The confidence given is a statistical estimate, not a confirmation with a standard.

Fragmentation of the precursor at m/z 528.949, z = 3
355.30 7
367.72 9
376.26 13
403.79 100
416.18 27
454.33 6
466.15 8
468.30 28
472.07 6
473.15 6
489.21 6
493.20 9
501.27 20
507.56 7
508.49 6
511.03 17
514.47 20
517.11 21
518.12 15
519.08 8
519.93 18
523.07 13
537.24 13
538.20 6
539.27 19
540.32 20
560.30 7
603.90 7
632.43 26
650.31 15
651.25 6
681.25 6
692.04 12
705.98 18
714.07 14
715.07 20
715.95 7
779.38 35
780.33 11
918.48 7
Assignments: 466.15 = y_4; 537.24 = y_5; 650.31 = y_6; 779.38 = y_7; 403.79 = b_5^2+; 468.30 = b_6^2+; 560.30 = b_8^2+; 603.90 = b_9^2+; 632.43 = b_10^2+; 705.98 = b_11^2+; 918.48 = b_6-NH3; 523.07 = parent-H2O^3+; 538.20 = y_5 isotope; 651.25 = y_6 isotope; 780.33 = y_7 isotope
Candidate: [+229.1629]-GRTFDEIASGFR
P(correct): 0.99
Modifications: a TMT 6/10/11-plex tag on the N-terminus
Molecular formula: C67[13C]4H110N19[15N]O21
Theoretical neutral mass: 1583.8259 Da
Matched intensity: 49%
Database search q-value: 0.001
Protein's organism: Mus musculus
Measured neutral mass: 1583.825 Da

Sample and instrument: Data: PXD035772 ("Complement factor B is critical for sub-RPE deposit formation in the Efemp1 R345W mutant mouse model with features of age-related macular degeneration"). The sample is from Mus musculus. Enzyme: trypsin. Recorded with CID fragmentation (instrument: Orbitrap Fusion Lumos). Fragment tolerance: 0.5 m/z.